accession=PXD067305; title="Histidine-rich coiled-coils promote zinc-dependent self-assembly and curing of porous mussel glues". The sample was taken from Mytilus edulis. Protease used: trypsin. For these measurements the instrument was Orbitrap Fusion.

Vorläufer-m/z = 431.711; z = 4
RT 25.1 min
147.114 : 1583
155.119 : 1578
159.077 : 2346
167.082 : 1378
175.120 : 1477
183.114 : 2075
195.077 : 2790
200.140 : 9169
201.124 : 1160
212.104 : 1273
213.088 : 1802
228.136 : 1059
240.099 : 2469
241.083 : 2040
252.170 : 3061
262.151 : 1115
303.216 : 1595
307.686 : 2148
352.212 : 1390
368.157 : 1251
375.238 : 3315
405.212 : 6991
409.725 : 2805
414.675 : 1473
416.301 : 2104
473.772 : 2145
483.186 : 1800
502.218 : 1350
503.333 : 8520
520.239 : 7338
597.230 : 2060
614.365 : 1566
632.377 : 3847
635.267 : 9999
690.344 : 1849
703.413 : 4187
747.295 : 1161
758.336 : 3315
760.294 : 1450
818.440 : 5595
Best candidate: QEQDNYKN(+0.98)AESLRK
Chance of being right: 99%
Chemical formula: C71H114N22O28 | Monoisotopic mass: 1722.8173 Da | Protein match: Paramyosin (MEDL_24660, A0A8S3RM96) | Protein positions: 698-711 | Order not fixed by the main ion series: Q1-Y6
Peak annotations: y1 (147.114) | int SL-H2O (183.114) | y3-NH3++ (200.140) | int SL (201.124) | b2-H2O (240.099) | b2-NH3 (241.083) | y4++ (252.170) | y2 (303.216) | y5-H2O++ (307.686) | y6++ (352.212) | b3-H2O (368.157) | y7++ (409.725) | y3 (416.301) | y8++ (473.772) | b4-H2O (483.186) | b8-H2O++ (502.218) | y4 (503.333) | b5-H2O (597.230) | y5-H2O (614.365) | y5 (632.377) | y6 (703.413) | b6-H2O (760.294) | y7 (818.440)